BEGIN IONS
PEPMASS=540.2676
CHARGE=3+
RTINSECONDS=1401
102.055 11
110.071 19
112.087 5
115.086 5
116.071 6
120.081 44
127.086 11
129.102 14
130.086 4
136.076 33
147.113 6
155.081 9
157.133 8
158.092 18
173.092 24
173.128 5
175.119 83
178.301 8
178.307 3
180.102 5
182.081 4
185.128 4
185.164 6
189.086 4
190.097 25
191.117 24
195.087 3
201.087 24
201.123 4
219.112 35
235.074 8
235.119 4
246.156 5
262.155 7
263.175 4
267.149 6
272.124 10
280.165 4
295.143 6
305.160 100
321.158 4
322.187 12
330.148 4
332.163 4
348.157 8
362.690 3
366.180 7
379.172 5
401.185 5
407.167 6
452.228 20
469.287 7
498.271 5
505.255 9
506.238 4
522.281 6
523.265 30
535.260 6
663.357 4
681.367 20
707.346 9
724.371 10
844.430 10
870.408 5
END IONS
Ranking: no reliable match
Measured neutral mass: 1617.781 Da

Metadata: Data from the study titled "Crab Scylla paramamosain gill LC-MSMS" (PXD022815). The sample material stems from Scylla paramamosain. Digestion of the proteins employed trypsin. MS/MS on Orbitrap Fusion Lumos, fragmentation by HCD.